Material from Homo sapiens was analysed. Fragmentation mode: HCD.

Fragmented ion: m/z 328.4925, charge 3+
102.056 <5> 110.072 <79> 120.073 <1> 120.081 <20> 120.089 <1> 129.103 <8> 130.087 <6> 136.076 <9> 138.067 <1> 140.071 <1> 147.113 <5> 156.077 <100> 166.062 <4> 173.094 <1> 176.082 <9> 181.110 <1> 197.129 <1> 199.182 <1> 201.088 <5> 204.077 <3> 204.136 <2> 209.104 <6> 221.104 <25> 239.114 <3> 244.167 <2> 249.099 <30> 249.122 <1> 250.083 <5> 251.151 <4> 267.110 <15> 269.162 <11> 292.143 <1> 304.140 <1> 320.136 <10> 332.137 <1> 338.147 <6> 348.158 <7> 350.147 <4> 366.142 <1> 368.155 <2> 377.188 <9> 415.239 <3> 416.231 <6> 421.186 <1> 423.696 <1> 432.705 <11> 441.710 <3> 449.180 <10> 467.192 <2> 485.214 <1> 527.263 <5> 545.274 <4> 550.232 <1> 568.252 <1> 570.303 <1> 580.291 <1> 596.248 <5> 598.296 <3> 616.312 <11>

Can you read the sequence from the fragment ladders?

At charge 3+, a precursor m/z of 328.4925 gives a neutral mass of 982.456 Da.

y ladder from the C-terminus, baseline water + proton = 19.018:
y1 156.077: +137.059 = H
y2 269.162: +113.085 = L/I
y3 416.231: +147.069 = F
y4 545.274: +129.043 = E
y5 616.312: +71.038 = A
What remains between the final y ion and the whole peptide (MH+)? 367.15 = residues left unassigned

Partial sequence: <367.15>AEFLH. L = Leu or Ile.

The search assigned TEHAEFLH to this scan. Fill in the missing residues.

TEH weighs 367.149, for the gap of 367.15.
Calculated mass 982.451 Da; observed 982.456 Da.

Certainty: 99%
Matched peaks: 102.056 (immonium E); 110.072 (immonium H); 120.081 (immonium F); 138.067 (y1-H2O); 156.077 (y1); 173.094 (int. AE-CO); 181.110 (int. HA-CO); 201.088 (int. AE); 209.104 (int. HA); 239.114 (int. EH-CO); 249.099 (int. EH-H2O); 251.151 (y2-H2O); 267.110 (int. EH); 269.162 (y2); 320.136 (int. EHA-H2O); 338.147 (int. EHA); 348.158 (int. AEF); 350.147 (b3-H2O); 368.155 (b3); 377.188 (y6²⁺); 416.231 (y3); 421.186 (b4-H2O); 432.705 (y7-H2O²⁺); 441.710 (y7²⁺); 467.192 (int. EHAE); 485.214 (int. HAEF); 527.263 (y4-H2O); 545.274 (y4); 550.232 (b5-H2O); 598.296 (y5-H2O); 616.312 (y5)